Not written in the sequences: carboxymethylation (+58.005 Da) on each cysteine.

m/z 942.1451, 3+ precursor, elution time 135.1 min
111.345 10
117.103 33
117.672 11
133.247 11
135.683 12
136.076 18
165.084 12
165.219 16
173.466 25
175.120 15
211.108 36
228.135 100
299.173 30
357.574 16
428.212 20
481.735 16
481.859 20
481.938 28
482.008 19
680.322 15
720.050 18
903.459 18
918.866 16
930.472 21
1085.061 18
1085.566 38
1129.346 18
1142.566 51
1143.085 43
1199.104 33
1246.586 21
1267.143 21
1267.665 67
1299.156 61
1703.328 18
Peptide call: unknown

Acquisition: The sample under study is from Homo sapiens. Sample details: material: immortalized podocytes, streptavidin pulldown; treatment: BioID bait Rac1; genotype: nucleotide-free mutant. Enzyme: trypsin. Acquisition instrument: Orbitrap Fusion.